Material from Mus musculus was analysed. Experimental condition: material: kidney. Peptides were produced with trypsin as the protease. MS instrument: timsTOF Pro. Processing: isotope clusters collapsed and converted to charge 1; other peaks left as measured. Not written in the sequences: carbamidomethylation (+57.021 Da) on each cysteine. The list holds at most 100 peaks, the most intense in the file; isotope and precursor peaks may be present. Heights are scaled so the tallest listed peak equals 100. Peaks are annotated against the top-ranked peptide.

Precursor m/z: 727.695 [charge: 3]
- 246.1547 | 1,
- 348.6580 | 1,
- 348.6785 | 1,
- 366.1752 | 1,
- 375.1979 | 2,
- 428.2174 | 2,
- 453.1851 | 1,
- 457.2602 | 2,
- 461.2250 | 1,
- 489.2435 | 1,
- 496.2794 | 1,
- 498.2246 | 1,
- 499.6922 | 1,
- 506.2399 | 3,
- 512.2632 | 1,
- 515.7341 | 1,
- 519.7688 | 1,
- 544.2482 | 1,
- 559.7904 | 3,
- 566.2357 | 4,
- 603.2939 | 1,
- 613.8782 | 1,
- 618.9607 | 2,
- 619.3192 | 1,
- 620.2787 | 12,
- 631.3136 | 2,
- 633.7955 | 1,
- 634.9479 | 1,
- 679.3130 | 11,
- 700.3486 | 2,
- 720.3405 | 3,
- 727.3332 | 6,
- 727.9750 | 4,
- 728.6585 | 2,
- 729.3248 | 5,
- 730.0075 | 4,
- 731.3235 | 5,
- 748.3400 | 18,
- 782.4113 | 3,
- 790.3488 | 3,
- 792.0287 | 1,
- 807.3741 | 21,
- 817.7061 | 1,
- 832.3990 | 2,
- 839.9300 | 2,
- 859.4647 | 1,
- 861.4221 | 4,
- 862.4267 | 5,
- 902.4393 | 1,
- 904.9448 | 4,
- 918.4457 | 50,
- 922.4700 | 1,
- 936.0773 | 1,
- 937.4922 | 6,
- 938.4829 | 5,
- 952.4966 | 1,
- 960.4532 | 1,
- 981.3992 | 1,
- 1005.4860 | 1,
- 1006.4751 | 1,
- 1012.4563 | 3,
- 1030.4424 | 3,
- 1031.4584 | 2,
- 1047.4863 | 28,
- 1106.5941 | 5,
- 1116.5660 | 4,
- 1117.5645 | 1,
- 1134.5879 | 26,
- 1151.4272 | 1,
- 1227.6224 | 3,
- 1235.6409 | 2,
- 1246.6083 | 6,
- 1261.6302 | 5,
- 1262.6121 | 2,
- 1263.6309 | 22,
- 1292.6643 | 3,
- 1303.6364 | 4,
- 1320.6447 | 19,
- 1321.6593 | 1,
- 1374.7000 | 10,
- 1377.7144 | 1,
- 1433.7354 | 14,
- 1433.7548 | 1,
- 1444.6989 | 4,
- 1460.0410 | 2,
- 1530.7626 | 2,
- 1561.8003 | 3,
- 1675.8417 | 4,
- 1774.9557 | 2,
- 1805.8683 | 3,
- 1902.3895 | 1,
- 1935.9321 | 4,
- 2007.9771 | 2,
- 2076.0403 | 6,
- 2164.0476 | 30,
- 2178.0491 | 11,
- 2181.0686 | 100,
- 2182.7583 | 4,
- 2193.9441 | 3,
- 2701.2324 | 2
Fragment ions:
246.1547	y2+
375.1979	y3+
506.2399	y4+
515.7341	y9-NH3++
566.2357	b5+
620.2787	y5+
631.3136	y10++
679.3130	b6+
731.3235	y6-NH3+
748.3400	y6+
790.3488	b7-NH3+
807.3741	b7+
861.4221	y7+
902.4393	b8-H2O+
918.4457	y8+
922.4700	y15++
1047.4863	y9+
1106.5941	a9+
1116.5660	b9-H2O+
1117.5645	b9-H2O+ 13C
1134.5879	b9+
1235.6409	a10+
1246.6083	b10-NH3+
1261.6302	y10+
1263.6309	b10+
1292.6643	a11+
1303.6364	b11-NH3+
1320.6447	b11+
1321.6593	b11+ 13C
1374.7000	y11+
1433.7354	b12+
1561.8003	b13+
1675.8417	b14+
1935.9321	b16+
2181.0686	parent+
Assignment: HEANNLQLK(hib)EGLQNMEAR
Assignment confidence: strong
PTMs: hydroxyisobutyrylation on K9
Formula: C90H149N29O32S
Monoisotopic mass: 2180.0644 Da
Intensity explained: 69%
Cleavages seen: 13 of 17
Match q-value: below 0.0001
Measured neutral mass: 2180.063 Da